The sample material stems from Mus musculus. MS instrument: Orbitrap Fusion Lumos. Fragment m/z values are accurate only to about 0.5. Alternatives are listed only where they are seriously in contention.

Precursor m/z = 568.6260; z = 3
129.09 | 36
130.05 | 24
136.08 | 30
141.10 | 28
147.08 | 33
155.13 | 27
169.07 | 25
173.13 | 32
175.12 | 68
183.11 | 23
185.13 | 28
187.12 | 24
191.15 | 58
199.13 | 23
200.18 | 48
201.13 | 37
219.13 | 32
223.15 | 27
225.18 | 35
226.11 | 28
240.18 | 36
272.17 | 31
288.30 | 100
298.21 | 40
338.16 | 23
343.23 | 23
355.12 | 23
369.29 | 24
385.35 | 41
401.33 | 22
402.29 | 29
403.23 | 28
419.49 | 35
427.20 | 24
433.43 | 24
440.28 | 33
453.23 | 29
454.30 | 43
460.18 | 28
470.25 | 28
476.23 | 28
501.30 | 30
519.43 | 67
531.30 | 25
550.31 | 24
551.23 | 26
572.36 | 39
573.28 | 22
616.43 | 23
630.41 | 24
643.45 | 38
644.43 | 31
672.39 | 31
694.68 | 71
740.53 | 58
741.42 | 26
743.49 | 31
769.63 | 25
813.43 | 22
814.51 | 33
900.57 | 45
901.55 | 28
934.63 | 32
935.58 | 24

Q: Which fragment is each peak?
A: 175.12 y1, 191.15 a2, 219.13 b2, 385.35 b7-H3PO4 2+, 402.29 y3, 419.49 y8 2+, 501.30 y4, 531.30 b9 2+, 572.36 y5, 643.45 y6, 672.39 b6-H3PO4, 740.53 y7, 741.42 y7 isotope, 743.49 y13 2+, 934.63 y9, 935.58 y9 isotope

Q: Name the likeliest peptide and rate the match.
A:
* AFVDRT[+79.9663]PPPAAVVQR (prob. 99%)

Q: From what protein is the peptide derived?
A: Tight junction-associated protein 1 (Tjap1, Q9DCD5), residues 412 to 426.